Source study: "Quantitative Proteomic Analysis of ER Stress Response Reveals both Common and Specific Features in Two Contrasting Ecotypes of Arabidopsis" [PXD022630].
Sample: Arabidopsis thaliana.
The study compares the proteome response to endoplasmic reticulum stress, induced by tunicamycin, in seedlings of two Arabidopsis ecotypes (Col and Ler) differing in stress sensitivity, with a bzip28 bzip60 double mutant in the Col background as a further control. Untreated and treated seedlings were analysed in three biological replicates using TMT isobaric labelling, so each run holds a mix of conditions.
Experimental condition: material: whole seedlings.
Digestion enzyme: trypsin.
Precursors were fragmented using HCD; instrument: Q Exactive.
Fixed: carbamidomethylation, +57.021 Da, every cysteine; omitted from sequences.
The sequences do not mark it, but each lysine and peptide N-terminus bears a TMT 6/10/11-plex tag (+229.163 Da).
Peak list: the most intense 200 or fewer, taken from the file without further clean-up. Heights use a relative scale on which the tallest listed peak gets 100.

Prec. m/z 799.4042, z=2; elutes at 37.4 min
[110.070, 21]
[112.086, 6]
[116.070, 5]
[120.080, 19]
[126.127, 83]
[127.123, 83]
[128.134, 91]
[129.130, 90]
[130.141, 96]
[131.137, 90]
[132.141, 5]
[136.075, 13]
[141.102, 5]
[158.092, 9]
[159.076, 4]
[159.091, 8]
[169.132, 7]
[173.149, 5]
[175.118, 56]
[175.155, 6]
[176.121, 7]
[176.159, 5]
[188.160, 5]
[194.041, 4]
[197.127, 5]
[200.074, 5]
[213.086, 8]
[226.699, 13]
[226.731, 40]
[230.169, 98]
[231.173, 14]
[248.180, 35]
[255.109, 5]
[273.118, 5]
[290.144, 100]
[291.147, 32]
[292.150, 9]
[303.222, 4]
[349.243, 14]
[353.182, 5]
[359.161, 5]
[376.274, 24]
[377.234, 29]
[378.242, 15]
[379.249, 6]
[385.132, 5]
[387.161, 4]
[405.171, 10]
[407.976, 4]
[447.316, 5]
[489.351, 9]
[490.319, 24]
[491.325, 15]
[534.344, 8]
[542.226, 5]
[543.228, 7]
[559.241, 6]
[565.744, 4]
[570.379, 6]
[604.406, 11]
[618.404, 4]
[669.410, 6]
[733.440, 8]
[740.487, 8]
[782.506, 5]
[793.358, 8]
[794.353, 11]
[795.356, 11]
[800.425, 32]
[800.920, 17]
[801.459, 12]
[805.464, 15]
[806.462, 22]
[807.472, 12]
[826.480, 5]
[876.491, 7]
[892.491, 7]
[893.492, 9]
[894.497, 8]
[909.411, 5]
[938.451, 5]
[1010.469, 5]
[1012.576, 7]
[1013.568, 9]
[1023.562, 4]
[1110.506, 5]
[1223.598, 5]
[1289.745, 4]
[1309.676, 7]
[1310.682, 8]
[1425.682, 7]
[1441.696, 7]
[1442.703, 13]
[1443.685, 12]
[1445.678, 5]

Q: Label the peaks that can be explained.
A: R-NH3 immonium (112.086) | F immonium (120.080) | reporter (126.127) | reporter (127.123) | reporter (128.134) | reporter (129.130) | reporter (130.141) | reporter (131.137) | reporter iso1 (132.141) | y1-NH3+ (158.092) | y1+ (175.118) | y1+ iso1 (176.121) | intact tag (230.169) | intact tag iso1 (231.173) | y2-NH3+ (273.118) | y2+ (290.144) | y2+ iso1 (291.147) | y2+ iso2 (292.150) | a1+ (349.243) | b1+ (377.234) | b1+ iso1 (378.242) | b1+ iso2 (379.249) | internal PGN[Deamidated]D (385.132) | y3-H2O+ (387.161) | y3+ (405.171) | b2+ (490.319) | b2+ iso1 (491.325) | y5+ (559.241) | b5+ (805.464) | b6+ (892.491)

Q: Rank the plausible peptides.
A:
  FLLSDSFPGN[Deamidated]DR - 99%

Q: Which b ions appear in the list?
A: b1, b2, b5 and b6.